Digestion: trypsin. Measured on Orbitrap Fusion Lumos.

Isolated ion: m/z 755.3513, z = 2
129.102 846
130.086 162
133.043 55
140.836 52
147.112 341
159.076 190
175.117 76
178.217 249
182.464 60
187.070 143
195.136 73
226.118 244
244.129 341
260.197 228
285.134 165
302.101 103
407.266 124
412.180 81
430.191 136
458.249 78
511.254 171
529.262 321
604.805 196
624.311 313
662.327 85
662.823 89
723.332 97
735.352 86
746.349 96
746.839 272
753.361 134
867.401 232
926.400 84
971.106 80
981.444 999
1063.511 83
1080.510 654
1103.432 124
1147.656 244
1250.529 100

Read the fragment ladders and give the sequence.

Neutral precursor mass: 1508.688 Da, from m/z 755.3513 at charge 2+.

y series from the C-terminal end, starting value H2O + H+ (19.018):
y1 147.112: +128.094 = K
y2 260.197: +113.085 = L/I
y3 407.266: +147.069 = F
y5 624.311: +217.045 = possibly C(+57.02) + G
y6 753.361: +129.050 = E
y7 867.401: +114.040 = N
y8 981.444: +114.043 = N
y9 1080.510: +99.066 = V
MH+ exceeds the last y ion by 429.19, corresponding to a stretch that the mass alone does not identify

b ions read from the N-terminal end; the starting point is a proton (1.007):
b? 187.070: +186.063 = possibly W, or A + D, or E + G
b? 302.101: +115.031 = D
b? 430.191: +128.090 = K
b? 529.262: +99.071 = V
b? 1103.432: +574.170 = a stretch that the mass alone does not identify
Final b -> MH+ less water: 388.25 = a stretch that the mass alone does not identify

Combined: (186.063 Da)DKVNNE(217.045 Da)FLK. These steps give only the mass of each gap. Each L may be isoleucine.

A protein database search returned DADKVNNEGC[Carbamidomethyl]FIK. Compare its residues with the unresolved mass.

Gap 186.063 -> DA (186.064)
Gap 217.045 -> GC[Carbamidomethyl] (217.052)
The whole peptide comes to 1508.693 Da, against 1508.688 measured.

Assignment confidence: near certain
What each peak is:
* 129.102 = y1-H2O
* 130.086 = y1-NH3
* 133.043 = Imm-C(cam)
* 147.112 = y1
* 159.076 = a2
* 187.070 = b2
* 244.129 = int. DK
* 260.197 = y2
* 302.101 = b3
* 407.266 = y3
* 412.180 = b4-H2O
* 430.191 = b4
* 511.254 = b5-H2O
* 529.262 = b5
* 604.805 = y10 2+
* 624.311 = y5
* 662.327 = y11 2+
* 662.823 = y11 2+ 13C
* 735.352 = y6-H2O
* 746.349 = precursor-H2O 2+
* 746.839 = precursor-NH3 2+
* 753.361 = y6
* 867.401 = y7
* 981.444 = y8
* 1080.510 = y9
* 1103.432 = b10